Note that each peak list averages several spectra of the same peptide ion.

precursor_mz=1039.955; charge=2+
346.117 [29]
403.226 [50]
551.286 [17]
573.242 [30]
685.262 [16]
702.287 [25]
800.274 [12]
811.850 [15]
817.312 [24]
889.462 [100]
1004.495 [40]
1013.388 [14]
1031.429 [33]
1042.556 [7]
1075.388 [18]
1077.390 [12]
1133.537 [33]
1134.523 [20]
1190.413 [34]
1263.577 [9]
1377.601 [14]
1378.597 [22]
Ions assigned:
mz,ion
403.226,y3 +VER
889.462,y7
1004.495,y8 +D
1133.537,y9 +E
1377.601,y11 +DE
346.117,b3 +TDE
573.242,b5 +IN
702.287,b6 +E
817.312,b7 +D
1075.388,b9 +EE
1190.413,b10 +D
685.262,b6-NH3
800.274,b7-NH3
1031.429,prec-NH3 2+
1134.523,y9 M+1
1378.597,y11 M+1
Proposed peptide: TDEINEDEEDPELFVER (prob. 99%)
Chemical formula: C87H131N21O38 | Theoretical neutral mass: 2077.8964 Da | Residues whose order the peaks leave open: T1-E3, I4-N5, P11-F14, V15-R17

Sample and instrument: Source organism: Zea mays. Fragmented using CID.